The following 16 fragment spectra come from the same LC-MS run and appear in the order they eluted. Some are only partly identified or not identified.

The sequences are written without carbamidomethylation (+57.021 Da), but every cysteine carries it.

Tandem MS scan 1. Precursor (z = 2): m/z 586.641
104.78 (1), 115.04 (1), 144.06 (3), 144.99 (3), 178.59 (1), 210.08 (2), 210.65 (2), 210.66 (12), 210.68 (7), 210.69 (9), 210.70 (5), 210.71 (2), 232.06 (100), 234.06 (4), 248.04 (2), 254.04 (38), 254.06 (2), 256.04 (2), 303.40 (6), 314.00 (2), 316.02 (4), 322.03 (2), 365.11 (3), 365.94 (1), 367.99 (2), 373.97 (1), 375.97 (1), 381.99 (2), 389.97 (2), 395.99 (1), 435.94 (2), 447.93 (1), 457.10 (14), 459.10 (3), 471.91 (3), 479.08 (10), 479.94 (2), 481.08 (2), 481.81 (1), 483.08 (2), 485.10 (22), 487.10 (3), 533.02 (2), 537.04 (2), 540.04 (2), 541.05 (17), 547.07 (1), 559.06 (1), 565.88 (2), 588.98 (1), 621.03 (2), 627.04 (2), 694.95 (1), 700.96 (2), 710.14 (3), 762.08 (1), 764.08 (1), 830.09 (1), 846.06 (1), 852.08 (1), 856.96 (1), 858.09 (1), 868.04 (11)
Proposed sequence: unknown

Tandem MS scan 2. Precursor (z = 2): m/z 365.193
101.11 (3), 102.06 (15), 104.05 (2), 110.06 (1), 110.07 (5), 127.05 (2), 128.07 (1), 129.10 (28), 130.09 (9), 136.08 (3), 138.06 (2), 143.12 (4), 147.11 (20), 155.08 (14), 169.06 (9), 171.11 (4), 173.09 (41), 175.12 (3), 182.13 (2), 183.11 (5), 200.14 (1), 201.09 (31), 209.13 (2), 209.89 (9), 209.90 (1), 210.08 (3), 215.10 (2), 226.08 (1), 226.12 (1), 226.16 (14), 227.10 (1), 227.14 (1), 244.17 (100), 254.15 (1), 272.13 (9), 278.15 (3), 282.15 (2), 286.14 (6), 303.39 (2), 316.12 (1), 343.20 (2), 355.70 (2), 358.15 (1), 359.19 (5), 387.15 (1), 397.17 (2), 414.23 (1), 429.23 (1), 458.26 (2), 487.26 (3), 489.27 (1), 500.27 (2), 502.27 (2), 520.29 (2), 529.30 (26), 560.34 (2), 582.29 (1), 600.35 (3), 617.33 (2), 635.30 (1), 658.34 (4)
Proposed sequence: ADLADPK (0.70)
Labelled peaks:
| m/z | ion |
|---|---|
| 101.11 | immonium K |
| 129.10 | y1-H2O |
| 130.09 | y1-NH3 |
| 147.11 | y1 |
| 169.06 | b2-H2O |
| 226.16 | y2-H2O |
| 227.14 | y2-NH3 |
| 244.17 | y2 |
| 282.15 | b3-H2O |
| 359.19 | y3 |
| 658.34 | y6 |

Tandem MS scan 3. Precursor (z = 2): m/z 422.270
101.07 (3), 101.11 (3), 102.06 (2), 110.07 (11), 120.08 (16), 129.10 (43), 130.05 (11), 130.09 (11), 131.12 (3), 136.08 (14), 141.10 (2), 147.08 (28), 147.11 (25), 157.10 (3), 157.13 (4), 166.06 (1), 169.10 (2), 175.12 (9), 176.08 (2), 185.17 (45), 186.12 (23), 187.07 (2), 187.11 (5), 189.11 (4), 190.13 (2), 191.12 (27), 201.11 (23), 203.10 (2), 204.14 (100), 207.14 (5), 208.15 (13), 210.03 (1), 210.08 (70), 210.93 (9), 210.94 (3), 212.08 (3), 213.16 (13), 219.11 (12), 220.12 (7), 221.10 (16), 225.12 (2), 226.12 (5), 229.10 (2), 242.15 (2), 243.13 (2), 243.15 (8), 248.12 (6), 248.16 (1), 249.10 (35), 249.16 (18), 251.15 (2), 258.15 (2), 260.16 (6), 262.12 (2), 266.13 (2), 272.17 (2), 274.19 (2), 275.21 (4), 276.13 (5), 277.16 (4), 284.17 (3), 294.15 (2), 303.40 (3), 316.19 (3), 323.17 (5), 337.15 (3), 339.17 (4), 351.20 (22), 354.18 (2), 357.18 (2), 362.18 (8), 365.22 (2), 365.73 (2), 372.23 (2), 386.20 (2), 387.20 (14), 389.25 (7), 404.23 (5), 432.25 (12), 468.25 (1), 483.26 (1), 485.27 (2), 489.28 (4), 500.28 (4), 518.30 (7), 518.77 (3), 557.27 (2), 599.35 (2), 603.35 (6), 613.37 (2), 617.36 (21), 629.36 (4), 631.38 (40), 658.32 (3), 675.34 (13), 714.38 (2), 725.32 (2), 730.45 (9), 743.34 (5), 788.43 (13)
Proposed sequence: LVIENKK (0.95)
Labelled peaks:
| m/z | ion |
|---|---|
| 101.11 | immonium K |
| 102.06 | immonium E |
| 129.10 | y1-H2O |
| 130.09 | y1-NH3 |
| 147.11 | y1 |
| 185.17 | a2 |
| 213.16 | b2 |
| 275.21 | y2 |
| 316.19 | y5++ |
| 365.73 | y6++ |
| 372.23 | y3-NH3 |
| 389.25 | y3 |
| 500.28 | y4-H2O |
| 518.30 | y4 |
| 613.37 | y5-H2O |
| 631.38 | y5 |
| 730.45 | y6 |

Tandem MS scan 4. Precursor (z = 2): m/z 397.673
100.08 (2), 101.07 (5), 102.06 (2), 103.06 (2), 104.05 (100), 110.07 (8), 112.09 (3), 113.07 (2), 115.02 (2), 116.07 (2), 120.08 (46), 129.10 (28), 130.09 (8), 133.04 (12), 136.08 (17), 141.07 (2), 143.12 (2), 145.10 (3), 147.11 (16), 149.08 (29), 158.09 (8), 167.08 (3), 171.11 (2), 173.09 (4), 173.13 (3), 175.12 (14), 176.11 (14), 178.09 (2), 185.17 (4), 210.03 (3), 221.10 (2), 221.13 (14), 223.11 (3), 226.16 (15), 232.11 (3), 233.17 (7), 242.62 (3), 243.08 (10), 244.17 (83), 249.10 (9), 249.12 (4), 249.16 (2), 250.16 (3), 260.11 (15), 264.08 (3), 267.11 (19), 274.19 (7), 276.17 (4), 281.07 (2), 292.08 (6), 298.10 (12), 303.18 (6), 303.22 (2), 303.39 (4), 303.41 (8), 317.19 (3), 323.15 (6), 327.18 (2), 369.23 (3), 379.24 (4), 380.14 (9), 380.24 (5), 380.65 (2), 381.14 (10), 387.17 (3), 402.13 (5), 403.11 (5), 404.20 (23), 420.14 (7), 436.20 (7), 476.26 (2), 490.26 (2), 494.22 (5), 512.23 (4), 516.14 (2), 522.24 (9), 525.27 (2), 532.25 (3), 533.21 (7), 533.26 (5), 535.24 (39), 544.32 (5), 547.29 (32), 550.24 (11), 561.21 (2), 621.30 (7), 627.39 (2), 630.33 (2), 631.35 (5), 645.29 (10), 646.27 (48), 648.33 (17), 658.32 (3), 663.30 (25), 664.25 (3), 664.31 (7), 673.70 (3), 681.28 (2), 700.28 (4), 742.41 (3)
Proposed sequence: none found

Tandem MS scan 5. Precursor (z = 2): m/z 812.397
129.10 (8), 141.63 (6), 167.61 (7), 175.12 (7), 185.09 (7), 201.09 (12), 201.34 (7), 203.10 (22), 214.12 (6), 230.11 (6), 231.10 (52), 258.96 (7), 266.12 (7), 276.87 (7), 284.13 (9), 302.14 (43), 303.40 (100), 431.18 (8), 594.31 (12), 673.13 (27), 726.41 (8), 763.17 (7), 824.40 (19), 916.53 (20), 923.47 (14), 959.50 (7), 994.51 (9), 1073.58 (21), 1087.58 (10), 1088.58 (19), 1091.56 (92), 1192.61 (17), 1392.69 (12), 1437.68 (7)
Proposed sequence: unidentified

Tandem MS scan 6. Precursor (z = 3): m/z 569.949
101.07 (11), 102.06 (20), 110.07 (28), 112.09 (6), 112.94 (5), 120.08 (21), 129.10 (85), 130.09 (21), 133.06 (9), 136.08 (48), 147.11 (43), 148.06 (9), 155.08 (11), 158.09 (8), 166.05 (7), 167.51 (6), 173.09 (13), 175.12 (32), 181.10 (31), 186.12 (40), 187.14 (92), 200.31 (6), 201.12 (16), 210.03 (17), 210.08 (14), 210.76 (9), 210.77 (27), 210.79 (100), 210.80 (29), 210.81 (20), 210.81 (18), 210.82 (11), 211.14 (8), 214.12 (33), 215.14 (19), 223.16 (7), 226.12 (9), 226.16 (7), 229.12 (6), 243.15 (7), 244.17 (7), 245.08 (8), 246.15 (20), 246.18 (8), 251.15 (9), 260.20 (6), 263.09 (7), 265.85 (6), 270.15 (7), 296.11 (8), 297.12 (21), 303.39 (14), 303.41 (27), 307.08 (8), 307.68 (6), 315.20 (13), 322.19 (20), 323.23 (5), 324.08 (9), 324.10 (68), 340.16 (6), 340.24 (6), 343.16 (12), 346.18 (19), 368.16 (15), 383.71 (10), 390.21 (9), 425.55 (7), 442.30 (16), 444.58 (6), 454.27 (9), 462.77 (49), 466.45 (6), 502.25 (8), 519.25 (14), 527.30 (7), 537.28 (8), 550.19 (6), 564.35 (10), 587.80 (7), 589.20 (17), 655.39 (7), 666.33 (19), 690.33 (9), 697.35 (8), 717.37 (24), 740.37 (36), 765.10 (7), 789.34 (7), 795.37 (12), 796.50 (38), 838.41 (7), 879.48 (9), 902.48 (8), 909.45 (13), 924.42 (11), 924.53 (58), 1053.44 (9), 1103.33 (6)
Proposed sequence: RIQEKEEEFENTR (0.90)
Labelled peaks:
| m/z | ion |
|---|---|
| 101.07 | immonium Q |
| 102.06 | immonium E |
| 112.09 | immonium R-NH3 |
| 120.08 | immonium F |
| 158.09 | y1-NH3 |
| 175.12 | y1 |
| 383.71 | b6-H2O++ |
| 390.21 | y3 |
| 519.25 | y4 |
| 527.30 | b4 |
| 655.39 | b5 |
| 666.33 | y5 |
| 795.37 | y6 |
| 924.42 | y7 |
| 1053.44 | y8 |

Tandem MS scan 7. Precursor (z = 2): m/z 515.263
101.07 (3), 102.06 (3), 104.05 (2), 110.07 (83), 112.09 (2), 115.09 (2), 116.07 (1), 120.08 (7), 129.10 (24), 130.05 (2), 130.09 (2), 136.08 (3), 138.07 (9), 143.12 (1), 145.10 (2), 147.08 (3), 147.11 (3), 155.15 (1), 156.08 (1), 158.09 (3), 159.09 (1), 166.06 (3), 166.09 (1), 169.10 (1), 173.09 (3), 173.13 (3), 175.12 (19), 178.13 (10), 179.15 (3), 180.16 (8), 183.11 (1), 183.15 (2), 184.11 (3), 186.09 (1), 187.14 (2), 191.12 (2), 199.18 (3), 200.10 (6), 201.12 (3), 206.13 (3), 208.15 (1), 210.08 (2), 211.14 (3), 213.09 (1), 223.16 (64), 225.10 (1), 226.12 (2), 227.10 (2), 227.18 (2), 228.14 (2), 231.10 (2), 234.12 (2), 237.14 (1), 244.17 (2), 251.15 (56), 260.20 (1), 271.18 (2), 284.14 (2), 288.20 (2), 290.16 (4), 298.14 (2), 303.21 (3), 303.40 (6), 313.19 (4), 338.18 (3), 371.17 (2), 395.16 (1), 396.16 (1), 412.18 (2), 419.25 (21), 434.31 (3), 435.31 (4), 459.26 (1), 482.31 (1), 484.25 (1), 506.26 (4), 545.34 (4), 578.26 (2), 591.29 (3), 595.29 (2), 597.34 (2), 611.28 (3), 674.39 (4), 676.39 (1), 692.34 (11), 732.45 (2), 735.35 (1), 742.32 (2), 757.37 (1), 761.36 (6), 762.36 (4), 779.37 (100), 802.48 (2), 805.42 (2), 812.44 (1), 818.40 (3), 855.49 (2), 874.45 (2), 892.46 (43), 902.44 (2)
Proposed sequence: HLSEQLM(ox)R (0.70); or HLSEQM(ox)LR (0.10)
The peaks leave doubt about the order of one residue pair.
Labelled peaks (top candidate):
| m/z | ion |
|---|---|
| 101.07 | immonium Q |
| 102.06 | immonium E |
| 104.05 | immonium M |
| 110.07 | immonium H |
| 112.09 | immonium R-NH3 |
| 158.09 | y1-NH3 |
| 173.13 | internal LS-CO |
| 175.12 | y1 |
| 201.12 | internal LS |
| 223.16 | a2 |
| 251.15 | b2 |
| 338.18 | b3 |
| 506.26 | precursor-H2O++ |
| 578.26 | b5-NH3 |
| 595.29 | b5 |
| 692.34 | y5 |
| 761.36 | y6-H2O |
| 762.36 | y6-NH3 |
| 779.37 | y6 |
| 874.45 | y7-H2O |
| 892.46 | y7 |

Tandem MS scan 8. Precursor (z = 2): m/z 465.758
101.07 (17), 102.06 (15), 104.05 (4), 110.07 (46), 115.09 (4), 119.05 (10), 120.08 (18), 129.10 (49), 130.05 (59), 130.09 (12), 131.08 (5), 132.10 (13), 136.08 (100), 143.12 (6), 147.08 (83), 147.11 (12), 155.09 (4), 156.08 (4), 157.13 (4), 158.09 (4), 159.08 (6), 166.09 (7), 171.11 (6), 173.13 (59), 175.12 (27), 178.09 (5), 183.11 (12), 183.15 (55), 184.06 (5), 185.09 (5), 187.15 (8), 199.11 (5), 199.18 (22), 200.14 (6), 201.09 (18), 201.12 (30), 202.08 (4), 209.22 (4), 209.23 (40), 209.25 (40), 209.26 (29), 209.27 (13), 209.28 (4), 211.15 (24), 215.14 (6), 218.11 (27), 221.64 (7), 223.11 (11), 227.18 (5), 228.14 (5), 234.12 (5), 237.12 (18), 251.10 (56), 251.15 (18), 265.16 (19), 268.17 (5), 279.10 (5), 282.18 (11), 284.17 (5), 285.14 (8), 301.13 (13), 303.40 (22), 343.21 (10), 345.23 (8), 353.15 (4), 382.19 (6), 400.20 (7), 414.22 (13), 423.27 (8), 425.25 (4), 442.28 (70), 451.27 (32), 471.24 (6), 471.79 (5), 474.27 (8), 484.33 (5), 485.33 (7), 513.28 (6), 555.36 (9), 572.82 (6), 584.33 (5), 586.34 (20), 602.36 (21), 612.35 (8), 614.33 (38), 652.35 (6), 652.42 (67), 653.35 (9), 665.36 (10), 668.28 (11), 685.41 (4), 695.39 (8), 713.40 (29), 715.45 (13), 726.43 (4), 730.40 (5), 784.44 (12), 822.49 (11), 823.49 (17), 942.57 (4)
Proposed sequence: no reliable match
Part of the spectrum fits: YSSDGGLIKEIGR, charge 3, m/z 465.58; its peaks: y1 175.12, b2 251.10, y3 345.23, y4 474.27, y5 602.36, y6 715.45, y9 942.57

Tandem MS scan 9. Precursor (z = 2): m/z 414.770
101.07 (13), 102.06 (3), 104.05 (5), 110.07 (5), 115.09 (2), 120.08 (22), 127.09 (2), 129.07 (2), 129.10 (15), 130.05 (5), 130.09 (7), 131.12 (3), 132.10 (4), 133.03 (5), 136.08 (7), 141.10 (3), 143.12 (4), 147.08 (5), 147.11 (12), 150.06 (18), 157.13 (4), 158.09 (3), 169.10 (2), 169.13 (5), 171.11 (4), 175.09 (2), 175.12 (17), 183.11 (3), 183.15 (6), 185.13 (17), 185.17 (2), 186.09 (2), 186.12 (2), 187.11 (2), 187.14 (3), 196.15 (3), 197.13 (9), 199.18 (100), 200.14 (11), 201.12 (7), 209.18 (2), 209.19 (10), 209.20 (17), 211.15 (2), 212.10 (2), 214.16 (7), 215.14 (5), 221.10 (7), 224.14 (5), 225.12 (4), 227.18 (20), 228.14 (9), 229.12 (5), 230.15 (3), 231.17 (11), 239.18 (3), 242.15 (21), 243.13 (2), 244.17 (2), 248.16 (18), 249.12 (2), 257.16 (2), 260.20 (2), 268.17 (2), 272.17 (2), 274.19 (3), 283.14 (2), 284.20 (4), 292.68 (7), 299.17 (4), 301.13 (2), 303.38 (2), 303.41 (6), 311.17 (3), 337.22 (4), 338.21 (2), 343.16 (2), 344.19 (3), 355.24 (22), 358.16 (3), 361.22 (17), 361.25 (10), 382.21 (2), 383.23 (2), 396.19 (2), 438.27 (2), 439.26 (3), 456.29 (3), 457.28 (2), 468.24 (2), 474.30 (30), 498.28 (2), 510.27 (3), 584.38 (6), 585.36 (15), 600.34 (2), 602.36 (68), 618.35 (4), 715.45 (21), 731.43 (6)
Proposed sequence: LLQLSVR (0.95)
Labelled peaks:
| m/z | ion |
|---|---|
| 101.07 | immonium Q |
| 158.09 | y1-NH3 |
| 169.10 | internal SV-H2O |
| 175.12 | y1 |
| 183.11 | internal LS-H2O |
| 187.11 | internal SV |
| 199.18 | a2 |
| 201.12 | internal LS |
| 214.16 | internal LQ-CO |
| 227.18 | b2 |
| 242.15 | internal LQ |
| 257.16 | y2-NH3 |
| 274.19 | y2 |
| 292.68 | y5-H2O++ |
| 337.22 | b3-H2O |
| 338.21 | b3-NH3 |
| 344.19 | y3-NH3 |
| 355.24 | b3 |
| 361.22 | y3 |
| 457.28 | y4-NH3 |
| 474.30 | y4 |
| 602.36 | y5 |
| 715.45 | y6 |

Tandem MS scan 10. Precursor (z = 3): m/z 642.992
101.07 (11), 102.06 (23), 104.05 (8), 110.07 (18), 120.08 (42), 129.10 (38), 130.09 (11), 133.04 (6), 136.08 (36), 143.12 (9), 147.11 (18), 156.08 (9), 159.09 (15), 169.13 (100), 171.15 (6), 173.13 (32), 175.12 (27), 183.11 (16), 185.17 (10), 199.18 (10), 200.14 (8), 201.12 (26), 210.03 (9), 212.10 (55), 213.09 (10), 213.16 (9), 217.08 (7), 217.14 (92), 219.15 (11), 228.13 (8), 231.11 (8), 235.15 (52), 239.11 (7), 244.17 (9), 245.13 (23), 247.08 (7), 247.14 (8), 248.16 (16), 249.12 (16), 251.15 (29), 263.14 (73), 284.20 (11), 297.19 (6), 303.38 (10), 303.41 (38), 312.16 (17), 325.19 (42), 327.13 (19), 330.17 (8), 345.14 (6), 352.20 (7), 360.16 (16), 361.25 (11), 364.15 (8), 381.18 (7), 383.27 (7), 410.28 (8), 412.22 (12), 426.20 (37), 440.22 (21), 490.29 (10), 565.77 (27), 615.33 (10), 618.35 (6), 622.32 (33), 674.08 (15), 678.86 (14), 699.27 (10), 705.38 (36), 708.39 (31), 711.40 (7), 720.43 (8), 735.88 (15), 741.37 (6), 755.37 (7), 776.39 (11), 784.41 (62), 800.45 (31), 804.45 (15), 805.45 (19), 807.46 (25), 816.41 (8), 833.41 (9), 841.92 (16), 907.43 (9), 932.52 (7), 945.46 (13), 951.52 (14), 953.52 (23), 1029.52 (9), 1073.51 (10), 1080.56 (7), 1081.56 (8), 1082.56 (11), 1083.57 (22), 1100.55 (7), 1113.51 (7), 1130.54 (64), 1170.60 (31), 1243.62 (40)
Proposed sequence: unassigned

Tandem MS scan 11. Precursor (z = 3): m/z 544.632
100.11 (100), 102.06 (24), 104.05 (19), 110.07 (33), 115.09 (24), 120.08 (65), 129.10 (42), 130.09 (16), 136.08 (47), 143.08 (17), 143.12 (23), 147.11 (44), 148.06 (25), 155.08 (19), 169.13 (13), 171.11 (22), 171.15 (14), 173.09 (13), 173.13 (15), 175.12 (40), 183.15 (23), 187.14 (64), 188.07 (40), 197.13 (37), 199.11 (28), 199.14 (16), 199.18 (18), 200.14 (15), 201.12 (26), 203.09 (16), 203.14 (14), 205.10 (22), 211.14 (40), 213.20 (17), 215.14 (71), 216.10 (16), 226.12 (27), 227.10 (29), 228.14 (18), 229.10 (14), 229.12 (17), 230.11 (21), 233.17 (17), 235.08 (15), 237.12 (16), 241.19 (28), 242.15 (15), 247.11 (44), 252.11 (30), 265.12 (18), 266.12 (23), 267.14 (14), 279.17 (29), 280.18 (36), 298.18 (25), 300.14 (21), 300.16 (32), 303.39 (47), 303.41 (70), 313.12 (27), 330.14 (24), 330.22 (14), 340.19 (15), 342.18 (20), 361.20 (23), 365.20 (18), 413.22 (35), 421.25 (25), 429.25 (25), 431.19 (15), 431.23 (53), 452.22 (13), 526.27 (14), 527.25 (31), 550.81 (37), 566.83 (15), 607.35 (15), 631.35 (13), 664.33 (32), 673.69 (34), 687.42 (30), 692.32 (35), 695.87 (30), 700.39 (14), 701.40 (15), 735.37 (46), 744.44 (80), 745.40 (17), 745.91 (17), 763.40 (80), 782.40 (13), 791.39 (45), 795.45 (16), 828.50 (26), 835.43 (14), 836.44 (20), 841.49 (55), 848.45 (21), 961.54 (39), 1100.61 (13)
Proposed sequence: no peptide assigned

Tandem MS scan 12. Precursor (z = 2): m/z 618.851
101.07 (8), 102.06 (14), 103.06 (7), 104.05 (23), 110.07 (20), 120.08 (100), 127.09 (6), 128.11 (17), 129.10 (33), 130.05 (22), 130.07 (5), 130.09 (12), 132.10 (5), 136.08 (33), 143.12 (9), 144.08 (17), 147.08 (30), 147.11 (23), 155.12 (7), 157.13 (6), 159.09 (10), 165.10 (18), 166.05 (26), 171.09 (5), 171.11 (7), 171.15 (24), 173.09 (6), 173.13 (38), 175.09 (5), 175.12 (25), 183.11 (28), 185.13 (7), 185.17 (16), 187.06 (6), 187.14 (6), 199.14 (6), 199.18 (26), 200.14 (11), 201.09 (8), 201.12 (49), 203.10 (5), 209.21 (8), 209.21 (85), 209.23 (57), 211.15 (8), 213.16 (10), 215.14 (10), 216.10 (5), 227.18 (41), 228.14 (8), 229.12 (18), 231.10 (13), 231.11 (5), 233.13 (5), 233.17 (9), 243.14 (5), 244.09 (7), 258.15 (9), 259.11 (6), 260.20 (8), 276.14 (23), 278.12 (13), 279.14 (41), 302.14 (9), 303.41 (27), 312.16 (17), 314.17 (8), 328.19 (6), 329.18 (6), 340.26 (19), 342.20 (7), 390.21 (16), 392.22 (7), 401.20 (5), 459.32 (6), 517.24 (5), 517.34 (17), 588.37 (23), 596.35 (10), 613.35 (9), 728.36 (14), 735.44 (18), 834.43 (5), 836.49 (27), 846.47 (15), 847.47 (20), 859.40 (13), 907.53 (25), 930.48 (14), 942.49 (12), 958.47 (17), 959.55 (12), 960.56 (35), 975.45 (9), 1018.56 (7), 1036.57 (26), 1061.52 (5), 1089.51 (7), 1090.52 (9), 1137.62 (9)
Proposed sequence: no peptide assigned

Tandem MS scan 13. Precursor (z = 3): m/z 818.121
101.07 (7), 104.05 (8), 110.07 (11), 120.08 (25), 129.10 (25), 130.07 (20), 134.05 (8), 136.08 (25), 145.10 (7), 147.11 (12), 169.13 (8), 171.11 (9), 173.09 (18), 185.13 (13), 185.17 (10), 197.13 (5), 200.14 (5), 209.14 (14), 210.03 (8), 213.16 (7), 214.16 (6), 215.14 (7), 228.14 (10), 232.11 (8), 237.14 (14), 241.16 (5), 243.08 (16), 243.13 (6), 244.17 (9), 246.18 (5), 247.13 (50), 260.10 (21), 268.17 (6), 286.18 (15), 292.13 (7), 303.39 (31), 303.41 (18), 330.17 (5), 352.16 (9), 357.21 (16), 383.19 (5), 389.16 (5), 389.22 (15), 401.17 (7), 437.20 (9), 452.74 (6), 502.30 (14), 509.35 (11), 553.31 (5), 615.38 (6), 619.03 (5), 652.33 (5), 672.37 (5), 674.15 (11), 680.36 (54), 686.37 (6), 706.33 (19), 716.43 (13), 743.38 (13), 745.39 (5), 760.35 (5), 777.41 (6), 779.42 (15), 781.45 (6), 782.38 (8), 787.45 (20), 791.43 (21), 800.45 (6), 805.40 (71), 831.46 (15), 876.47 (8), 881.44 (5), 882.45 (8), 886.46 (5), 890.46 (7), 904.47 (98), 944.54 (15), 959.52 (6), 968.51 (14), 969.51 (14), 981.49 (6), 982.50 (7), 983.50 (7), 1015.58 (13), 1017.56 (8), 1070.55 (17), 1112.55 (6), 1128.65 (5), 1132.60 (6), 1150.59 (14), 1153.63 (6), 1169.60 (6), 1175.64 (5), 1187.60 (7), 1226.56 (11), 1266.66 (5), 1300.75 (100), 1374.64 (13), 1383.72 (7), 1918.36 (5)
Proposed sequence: unknown

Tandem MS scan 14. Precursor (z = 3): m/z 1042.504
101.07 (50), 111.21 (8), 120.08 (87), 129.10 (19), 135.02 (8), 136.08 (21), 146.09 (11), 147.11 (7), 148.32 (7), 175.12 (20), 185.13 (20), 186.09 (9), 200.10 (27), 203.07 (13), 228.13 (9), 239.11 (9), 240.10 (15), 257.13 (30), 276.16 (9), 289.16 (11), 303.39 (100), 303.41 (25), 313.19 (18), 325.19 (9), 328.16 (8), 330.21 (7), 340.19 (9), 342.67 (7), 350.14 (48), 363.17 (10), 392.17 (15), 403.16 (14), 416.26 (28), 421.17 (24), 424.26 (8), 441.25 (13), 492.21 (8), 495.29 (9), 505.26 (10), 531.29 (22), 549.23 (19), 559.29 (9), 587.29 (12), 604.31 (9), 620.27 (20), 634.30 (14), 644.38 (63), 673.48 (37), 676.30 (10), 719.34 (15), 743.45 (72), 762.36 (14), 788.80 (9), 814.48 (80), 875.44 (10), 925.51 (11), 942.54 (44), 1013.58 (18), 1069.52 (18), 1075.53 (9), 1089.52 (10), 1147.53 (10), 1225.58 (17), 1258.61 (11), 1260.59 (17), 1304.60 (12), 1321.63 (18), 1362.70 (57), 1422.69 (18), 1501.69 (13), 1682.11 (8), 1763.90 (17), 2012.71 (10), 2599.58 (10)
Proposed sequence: unassigned

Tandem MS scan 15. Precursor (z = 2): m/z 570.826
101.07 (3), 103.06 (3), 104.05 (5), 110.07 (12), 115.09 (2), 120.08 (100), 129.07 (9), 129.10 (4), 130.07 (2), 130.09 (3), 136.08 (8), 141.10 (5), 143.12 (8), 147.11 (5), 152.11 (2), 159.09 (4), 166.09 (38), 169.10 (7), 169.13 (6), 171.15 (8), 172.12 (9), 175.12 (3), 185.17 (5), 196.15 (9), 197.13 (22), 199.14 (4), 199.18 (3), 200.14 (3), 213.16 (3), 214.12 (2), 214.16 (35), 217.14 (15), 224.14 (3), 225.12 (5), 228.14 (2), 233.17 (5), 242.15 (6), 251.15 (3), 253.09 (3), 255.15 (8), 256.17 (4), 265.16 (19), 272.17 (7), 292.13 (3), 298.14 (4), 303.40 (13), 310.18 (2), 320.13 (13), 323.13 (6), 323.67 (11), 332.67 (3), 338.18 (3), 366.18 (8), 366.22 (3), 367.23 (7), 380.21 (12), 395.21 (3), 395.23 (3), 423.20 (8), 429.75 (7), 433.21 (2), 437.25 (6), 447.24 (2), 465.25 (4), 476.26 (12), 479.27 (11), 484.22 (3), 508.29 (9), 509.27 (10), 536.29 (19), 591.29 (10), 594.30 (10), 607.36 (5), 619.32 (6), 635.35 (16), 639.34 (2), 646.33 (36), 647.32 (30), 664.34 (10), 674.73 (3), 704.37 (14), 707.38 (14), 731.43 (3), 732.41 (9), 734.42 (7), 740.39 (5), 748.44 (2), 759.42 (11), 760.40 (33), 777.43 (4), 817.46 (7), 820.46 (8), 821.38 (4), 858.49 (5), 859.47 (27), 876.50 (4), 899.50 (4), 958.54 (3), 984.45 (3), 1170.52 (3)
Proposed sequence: unassigned

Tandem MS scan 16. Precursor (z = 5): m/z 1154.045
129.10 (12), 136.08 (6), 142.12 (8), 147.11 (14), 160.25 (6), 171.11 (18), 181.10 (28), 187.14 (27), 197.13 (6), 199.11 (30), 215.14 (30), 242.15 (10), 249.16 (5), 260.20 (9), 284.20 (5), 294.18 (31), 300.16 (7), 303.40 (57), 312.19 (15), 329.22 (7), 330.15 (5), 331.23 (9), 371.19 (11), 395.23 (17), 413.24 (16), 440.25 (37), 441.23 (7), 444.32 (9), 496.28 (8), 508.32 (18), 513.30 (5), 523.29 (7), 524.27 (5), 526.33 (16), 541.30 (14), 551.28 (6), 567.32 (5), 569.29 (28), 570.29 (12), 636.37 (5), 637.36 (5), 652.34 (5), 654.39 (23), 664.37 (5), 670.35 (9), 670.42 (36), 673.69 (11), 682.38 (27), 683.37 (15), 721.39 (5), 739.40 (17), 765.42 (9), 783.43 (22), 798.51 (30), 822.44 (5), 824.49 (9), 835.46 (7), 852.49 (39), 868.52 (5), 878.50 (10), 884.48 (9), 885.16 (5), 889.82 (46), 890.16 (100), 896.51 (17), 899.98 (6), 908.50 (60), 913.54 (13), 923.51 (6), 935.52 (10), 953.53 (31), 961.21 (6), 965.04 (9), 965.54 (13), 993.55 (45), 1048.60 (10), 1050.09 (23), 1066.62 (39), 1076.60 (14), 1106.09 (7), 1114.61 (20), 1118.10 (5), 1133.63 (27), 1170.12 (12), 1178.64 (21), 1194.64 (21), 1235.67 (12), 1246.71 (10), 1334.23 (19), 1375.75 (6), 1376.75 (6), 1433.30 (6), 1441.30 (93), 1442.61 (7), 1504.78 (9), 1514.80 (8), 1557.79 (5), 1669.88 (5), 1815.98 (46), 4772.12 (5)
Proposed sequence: unassigned

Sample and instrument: Derived from Drosophila melanogaster. Digestion enzyme: trypsin. Fragmentation was done with HCD.